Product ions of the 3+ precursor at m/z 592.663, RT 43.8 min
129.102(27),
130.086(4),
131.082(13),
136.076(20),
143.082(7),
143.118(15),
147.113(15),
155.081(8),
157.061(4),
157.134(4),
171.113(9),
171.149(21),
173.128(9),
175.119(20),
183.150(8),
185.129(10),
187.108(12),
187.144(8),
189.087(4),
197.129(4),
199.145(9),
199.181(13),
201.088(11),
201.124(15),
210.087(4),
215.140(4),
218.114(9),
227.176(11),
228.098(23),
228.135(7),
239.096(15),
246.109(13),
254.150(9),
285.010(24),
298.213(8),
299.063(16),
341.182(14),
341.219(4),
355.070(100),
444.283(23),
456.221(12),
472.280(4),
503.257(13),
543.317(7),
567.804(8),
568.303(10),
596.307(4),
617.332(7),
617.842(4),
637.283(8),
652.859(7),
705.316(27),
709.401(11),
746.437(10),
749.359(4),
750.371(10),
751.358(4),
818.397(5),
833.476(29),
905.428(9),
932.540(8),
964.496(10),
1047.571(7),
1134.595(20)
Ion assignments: 833.476: y8; 129.102: y1-H2O; 228.098: b2-H2O; 444.283: y4; 1134.595: y11; 147.113: y1; 341.182: b3-H2O; 131.082: a1; 246.109: b2; 709.401: y14^2; 746.437: y7; 568.303: y11^2 iso1; 218.114: a2; 932.540: y9; 567.804: y11^2; 298.213: internal ILA; 617.332: y12^2; 543.317: b5; 652.859: y13^2; 1047.571: y10; 130.086: y1-NH3; 472.280: b4
Best match: [Carbamidomethyl]-TSILAVSDVSSSKPSIK
Certainty: moderate

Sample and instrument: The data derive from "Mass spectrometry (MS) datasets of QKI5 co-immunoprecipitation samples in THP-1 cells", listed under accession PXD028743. Organism of origin: Homo sapiens. The digest was prepared with trypsin. Acquisition: HCD on Q Exactive.